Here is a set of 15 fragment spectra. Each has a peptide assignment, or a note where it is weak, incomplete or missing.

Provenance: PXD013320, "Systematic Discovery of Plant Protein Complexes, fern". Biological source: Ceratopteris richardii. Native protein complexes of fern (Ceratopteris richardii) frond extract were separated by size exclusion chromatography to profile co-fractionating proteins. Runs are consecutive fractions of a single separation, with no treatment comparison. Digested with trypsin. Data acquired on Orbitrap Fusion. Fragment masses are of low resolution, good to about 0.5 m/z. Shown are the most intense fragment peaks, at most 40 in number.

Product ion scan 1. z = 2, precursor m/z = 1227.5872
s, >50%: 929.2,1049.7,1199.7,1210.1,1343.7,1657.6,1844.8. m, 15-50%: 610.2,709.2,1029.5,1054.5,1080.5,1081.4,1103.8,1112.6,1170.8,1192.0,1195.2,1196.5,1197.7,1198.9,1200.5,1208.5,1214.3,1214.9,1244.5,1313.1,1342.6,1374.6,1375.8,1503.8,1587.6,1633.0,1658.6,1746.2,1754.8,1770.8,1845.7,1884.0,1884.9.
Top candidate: DENLVLLADEVYQENVYADNK
Assignment confidence: very likely
Source protein: Aminotransferase class I/classII large domain-containing protein (KP509_02G073800, A0A8T2VFF9); Organism: Ceratopteris richardii
Peak labels: y5 (610.2), y6 (709.2), y9 (1080.5), b10 (1112.6), y11 (1342.6), b12 (1374.6), b12 M+1 (1375.8), y14 (1657.6), y14 M+1 (1658.6), y15 (1770.8), b16 (1844.8), b16 M+1 (1845.7), y16 (1884.0), y16 M+1 (1884.9)

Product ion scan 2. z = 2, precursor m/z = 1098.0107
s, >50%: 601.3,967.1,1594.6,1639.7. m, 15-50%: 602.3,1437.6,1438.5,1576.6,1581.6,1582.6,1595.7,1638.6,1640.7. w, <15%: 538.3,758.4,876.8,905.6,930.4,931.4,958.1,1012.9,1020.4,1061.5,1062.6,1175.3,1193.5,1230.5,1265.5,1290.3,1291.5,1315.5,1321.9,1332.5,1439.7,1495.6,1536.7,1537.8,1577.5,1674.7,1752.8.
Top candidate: VYPLDAVFDNMDDVPEDIK
Assignment confidence: near certain
Source protein: enoyl-[acyl-carrier-protein] reductase (NADH) (KP509_06G038100, A0A8T2ULW4); Organism: Ceratopteris richardii
Peak labels: y5 (601.3), y5 M+1 (602.3), b7 (758.4), b8 (905.6), y8 (930.4), y17-H2O++ (958.1), y17++ (967.1), b9 (1020.4), y9 (1061.5), y10 (1175.3), b11 (1265.5), y11 (1290.3), y12 (1437.6), y12 M+1 (1438.5), b13 (1495.6), y13 (1536.7), y13 M+1 (1537.8), b14-H2O (1576.6), b14-H2O M+1 (1577.5), b14 (1594.6), b14 M+1 (1595.7), b15-NH3 (1674.7)

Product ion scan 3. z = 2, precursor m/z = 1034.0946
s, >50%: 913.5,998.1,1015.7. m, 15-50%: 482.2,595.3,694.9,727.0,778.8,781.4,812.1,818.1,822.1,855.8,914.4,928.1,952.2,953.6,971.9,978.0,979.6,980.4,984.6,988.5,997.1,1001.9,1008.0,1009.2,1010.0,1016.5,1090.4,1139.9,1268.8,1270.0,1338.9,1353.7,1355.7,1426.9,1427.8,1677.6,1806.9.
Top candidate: IVSQAAAASNLKPVTLELGGK
Assignment confidence: very likely
Source protein: Aldehyde dehydrogenase domain-containing protein (KP509_01G030900, A0A8T2VBX4); Organism: Ceratopteris richardii
Peak labels: b5-NH3 (482.2), b9-H2O (781.4), y9 or b10 (913.5), y19++ (928.1), b20-H2O++ (952.2), y20++ (978.0), y12 (1268.8), y13 (1355.7), y14 (1426.9), y14 M+1 (1427.8), b18 (1806.9)

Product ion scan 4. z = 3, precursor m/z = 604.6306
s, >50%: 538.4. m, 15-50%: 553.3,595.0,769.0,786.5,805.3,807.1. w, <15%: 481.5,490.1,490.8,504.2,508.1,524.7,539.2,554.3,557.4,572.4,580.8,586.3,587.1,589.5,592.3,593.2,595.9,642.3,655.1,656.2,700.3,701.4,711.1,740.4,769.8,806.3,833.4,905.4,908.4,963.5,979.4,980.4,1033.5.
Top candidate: FKDIFQEVYDGHWK
Assignment confidence: near certain
Source protein: Isocitrate dehydrogenase [NADP] (KP509_21G023100, A0A8T2SA62); Organism: Ceratopteris richardii
Peak labels: y5 (642.3), y10++ (655.1), b12++ (740.4), y12++ (769.0), y6 (805.3), b7 (908.4), y8 (1033.5)

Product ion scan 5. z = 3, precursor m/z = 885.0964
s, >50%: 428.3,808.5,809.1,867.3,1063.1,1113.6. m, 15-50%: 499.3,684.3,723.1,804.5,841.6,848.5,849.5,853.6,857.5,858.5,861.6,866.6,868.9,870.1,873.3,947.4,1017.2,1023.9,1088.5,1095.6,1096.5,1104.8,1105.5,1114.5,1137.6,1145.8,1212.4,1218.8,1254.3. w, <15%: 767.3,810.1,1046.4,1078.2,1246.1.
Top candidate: AYKPDMQIVSNASC[Carbamidomethyl]TTNC[Carbamidomethyl]LAPLAK
Assignment confidence: very likely
Source protein: Glyceraldehyde-3-phosphate dehydrogenase (KP509_08G060200, A0A8T2U630); Organism: Ceratopteris richardii
Peak labels: y4 (428.3), y5 (499.3), y15++ (804.5), y23+++ (861.6), b8 (947.4), b9 (1046.4), b19++ (1078.2), y10 (1088.5), b20++ (1113.6), y21++ (1145.8), b22++ (1218.8), b23++ (1254.3)

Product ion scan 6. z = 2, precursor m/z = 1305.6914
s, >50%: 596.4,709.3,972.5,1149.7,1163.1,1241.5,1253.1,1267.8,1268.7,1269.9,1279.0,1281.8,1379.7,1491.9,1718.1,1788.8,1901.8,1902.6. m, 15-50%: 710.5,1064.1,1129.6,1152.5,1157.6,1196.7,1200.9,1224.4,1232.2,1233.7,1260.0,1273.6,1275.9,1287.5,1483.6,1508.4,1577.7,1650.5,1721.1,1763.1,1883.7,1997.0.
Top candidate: GYAGEEQLAEALTGADLVIIPAGVPR
Assignment confidence: very likely
Source protein: Malate dehydrogenase (KP509_16G039200, A0A8T2SYX5); Organism: Ceratopteris richardii
Peak labels: y6 (596.4), y7 (709.3), y11 (1149.7), y15 (1491.9), y18 (1763.1), b18 (1788.8), b19 (1901.8), b19 M+1 (1902.6), b20-H2O (1997.0)

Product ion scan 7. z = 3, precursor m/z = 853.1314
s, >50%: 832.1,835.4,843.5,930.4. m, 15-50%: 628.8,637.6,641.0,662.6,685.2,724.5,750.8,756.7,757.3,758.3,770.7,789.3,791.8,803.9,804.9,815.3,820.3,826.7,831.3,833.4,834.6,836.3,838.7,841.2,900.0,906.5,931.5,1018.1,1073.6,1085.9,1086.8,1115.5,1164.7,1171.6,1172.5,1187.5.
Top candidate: ALSDHHVLLEGTLLKPNMVTPGSK
Assignment confidence: very likely
Source protein: Fructose-bisphosphate aldolase (KP509_13G046200, A0A8T2TD91); Organism: Ceratopteris richardii
Peak labels: b12++ (637.6), y20+++ or b20+++ (724.5), b21+++ (756.7), y8 (833.4), y9 (930.4), y9 M+1 (931.5), b20++ or y20++ (1085.9), b10 (1115.5), y11 (1171.6), b11 (1172.5), y22++ (1187.5)

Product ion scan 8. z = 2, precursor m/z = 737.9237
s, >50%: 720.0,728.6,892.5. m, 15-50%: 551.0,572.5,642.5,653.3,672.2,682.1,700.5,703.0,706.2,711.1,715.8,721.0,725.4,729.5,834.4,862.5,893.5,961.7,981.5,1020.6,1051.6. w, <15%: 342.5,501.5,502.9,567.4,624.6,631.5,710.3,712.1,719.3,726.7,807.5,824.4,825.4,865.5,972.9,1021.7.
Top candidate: ILDIQPIELHQR
Assignment confidence: very likely
Source protein: fructose-bisphosphatase (KP509_15G024400, A0A8T2T5I1); Organism: Ceratopteris richardii
Peak labels: y9++ (567.4), precursor-H2O++ (728.6), y7 (892.5), y7 M+1 (893.5), y8 (1020.6), y8 M+1 (1021.7)

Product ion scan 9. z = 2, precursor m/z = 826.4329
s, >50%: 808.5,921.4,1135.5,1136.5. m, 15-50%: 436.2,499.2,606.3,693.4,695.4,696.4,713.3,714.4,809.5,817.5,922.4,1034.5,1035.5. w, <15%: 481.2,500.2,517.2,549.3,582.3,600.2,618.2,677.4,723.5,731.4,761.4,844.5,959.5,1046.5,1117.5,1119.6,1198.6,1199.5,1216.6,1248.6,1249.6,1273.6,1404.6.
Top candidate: STNTLTIIDSGIGMTK
Assignment confidence: near certain
Peak labels: y4 (436.2), b5-H2O (499.2), b5 (517.2), y5 (549.3), b6-H2O (600.2), y6 (606.3), b6 (618.2), y7 (693.4), b7-H2O (713.3), y14-H2O++ (723.5), b7 (731.4), y8 (808.5), y8 M+1 (809.5), precursor-H2O++ (817.5), b8 (844.5), y9 (921.4), y9 M+1 (922.4), b9 (959.5), y10 (1034.5), y10 M+1 (1035.5), b10 (1046.5), y11-H2O (1117.5), y11 (1135.5), y11 M+1 (1136.5), b12-H2O (1198.6), b12 (1216.6), y12 (1248.6), y12 M+1 (1249.6), b13 (1273.6), b14 (1404.6)

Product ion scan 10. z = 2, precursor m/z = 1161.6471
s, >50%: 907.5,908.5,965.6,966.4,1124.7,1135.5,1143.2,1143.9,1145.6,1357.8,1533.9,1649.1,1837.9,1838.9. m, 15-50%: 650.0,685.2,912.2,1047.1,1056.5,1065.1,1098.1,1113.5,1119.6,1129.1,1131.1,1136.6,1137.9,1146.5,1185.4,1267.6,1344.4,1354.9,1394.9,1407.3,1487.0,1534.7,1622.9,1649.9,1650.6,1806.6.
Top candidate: SFAVIGVDPAVMGIGPAAAIPAAVK
Assignment confidence: very likely
Source protein: acetyl-CoA C-acyltransferase (KP509_02G094100, A0A8T2VFQ9); Organism: Ceratopteris richardii
Peak labels: y10 (908.5), y11 (965.6), b11 (1056.5), y13 (1135.5), y13 M+1 (1136.6), b14 (1357.8), y17 (1533.9), y17 M+1 (1534.7), y18 (1649.1), y18 M+1 (1649.9), b20 (1837.9), b20 M+1 (1838.9)

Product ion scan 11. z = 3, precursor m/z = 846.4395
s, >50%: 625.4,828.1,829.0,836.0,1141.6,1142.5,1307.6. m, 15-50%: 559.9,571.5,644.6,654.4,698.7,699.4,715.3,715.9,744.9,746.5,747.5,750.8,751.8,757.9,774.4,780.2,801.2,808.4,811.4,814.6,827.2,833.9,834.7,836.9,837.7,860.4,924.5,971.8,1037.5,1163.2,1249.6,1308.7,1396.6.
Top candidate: LYQM[Oxidation]QANGTLLFPAINVNDAVTK
Assignment confidence: very likely
Source protein: Adenosylhomocysteinase (KP509_08G040700, A0A8T2U511); Organism: Ceratopteris richardii
Peak labels: y11++ (571.5), b11++ (625.4), b12++ (698.7), y7 (746.5), y14++ (757.9), y15++ (808.4), y8 (860.4), y11 (1141.6), y11 M+1 (1142.5), b11 (1249.6), b12 (1396.6)

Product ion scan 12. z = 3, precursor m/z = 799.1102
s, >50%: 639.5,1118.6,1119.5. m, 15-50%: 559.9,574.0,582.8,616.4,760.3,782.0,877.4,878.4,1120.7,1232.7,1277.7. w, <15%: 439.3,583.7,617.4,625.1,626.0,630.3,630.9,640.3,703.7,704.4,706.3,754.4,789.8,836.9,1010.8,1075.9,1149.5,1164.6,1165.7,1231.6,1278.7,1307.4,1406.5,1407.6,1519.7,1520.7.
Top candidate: KPVDIEAPQSVLPDTVFEAIVK
Assignment confidence: toss-up
Peak labels: y10++ (559.9), b11-H2O++ (574.0), b11++ (582.8), y11++ (616.4), b12-H2O++ (630.3), b12++ (639.5), y6 (706.3), b20++ (1075.9), y10 (1118.6), y10 M+1 (1119.5), b11 (1164.6), y11 (1231.6), b12 (1277.7), b12 M+1 (1278.7)

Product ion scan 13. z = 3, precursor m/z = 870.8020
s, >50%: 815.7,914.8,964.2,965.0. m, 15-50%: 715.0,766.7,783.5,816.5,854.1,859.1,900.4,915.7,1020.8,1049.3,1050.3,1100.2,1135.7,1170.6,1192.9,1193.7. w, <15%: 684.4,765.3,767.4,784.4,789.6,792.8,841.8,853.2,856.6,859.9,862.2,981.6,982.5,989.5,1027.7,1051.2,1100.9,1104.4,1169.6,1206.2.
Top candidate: LLDATGIVVVPGSGFGQVPGTWHFR
Assignment confidence: very likely
Source protein: alanine transaminase (KP509_06G011200, A0A8T2ULT8); Organism: Ceratopteris richardii
Peak labels: b7 (684.4), y14++ (767.4), b8 (783.5), y15++ (815.7), y7 (900.4), y17++ (914.8), y18++ (964.2), b10 (981.6), b10 M+1 (982.5), y19++ (1020.8), y20++ (1049.3), b12 (1135.7), y23++ (1192.9)

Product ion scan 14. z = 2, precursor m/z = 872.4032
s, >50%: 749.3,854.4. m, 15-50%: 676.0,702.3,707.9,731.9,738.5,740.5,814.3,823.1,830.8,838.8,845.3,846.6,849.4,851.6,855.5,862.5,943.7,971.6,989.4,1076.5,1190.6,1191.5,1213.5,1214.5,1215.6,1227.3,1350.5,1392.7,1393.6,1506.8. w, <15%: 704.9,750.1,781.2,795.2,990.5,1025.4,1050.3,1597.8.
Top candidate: VFFC[Carbamidomethyl]NSGTEANEAAVK
Assignment confidence: near certain
Source protein: Acetylornithine transaminase (KP509_32G040400, A0A8T2QUC5); Organism: Ceratopteris richardii
Peak labels: y13++ (676.0), y7 (702.3), y14++ (749.3), b7-NH3 (795.2), y15++ (823.1), y10 (989.4), y10 M+1 (990.5), b9-NH3 (1025.4), y11 (1076.5), y12 (1190.6), y12 M+1 (1191.5), b11 (1227.3), y13 (1350.5), b15 (1597.8)

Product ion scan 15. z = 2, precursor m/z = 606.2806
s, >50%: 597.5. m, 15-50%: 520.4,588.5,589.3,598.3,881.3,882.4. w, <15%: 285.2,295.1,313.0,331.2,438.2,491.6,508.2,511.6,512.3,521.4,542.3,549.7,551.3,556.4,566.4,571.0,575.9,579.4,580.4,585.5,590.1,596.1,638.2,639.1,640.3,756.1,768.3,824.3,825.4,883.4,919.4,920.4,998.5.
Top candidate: GDGTGGESIYGAK
Assignment confidence: near certain
Source protein: Peptidyl-prolyl cis-trans isomerase (KP509_01G091900, A0A8T2VLW3); Organism: Ceratopteris richardii
Peak labels: b4-H2O (313.0), b4 (331.2), y4 (438.2), y10++ (491.6), y11++ (520.4), y5 (551.3), precursor-H2O++ (597.5), y6 (638.2), y8 (824.3), y9 (881.3), y9 M+1 (882.4), b10-H2O (919.4)